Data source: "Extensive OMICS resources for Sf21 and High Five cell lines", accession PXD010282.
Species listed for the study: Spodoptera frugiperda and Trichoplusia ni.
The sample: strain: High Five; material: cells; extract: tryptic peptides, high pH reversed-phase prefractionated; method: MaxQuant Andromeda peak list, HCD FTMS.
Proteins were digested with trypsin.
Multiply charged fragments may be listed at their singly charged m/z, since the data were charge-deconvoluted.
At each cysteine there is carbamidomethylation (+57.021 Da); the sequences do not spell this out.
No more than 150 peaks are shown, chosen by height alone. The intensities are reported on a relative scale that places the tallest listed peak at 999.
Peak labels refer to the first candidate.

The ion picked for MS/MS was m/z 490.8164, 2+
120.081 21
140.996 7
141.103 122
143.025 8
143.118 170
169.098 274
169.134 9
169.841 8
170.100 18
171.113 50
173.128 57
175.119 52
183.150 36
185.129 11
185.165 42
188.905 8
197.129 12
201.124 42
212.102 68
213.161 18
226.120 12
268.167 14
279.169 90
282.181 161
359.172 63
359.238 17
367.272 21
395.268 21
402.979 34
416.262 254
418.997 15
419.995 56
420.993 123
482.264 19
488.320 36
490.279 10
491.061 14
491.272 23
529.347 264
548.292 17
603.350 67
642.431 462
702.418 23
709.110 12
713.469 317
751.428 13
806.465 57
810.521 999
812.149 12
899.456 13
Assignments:
141.103: int PA-CO
143.118: a2+
169.098: int PA
169.134: int VP-CO
170.100: int PA 13C
171.113: b2+
175.119: y1+
185.129: int AL
197.129: int VP
268.167: b3+
282.181: int PAL
359.238: y3+
395.268: int PALL
416.262: y4+
529.347: y5+
642.431: y6+
713.469: y7+
810.521: y8+
Ranking:
1) AVPALLGALR | very strong, 99%
Calculated monoisotopic mass: 979.6179 Da
Precursor mass error: +0.4 ppm
Source protein: EIF-2-alpha kinase activator GCN1 (LOC113504678, A0A7E5WRW0)
Taxon: Trichoplusia ni
Stretches of unproven order: A1-V2, A8-L9